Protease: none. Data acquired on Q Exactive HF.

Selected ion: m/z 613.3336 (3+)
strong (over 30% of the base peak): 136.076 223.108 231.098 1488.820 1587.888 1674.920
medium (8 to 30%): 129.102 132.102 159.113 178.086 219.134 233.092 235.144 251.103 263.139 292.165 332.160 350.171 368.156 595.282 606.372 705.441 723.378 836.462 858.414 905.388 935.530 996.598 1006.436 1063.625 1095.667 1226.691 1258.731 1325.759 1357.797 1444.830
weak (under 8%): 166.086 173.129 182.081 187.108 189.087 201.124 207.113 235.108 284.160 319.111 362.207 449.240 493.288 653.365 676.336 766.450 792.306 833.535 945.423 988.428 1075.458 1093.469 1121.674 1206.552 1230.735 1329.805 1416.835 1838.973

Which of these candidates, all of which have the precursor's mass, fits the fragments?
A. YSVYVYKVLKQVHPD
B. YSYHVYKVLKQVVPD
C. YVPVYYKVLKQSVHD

YSVYVYKVLKQVHPD (A).

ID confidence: very strong, 99%
Peak annotations:
136.076 immonium Y
1488.820 y12+
231.098 y2+
1587.888 y13+
1674.920 y14+
223.108 a2+
1226.691 y10+
1325.759 y11+
251.103 b2+
935.530 y8+
332.160 b3-H2O+
836.462 y7+
263.139 internal VY
1063.625 y9+
235.144 internal VY-CO
723.378 y6+
233.092 b2-H2O+
350.171 b3+
292.165 internal YK
368.156 y3+
595.282 y5+
159.113 internal SV-CO
493.288 internal KQVH
362.207 internal VYV
187.108 internal SV
449.240 internal SVYV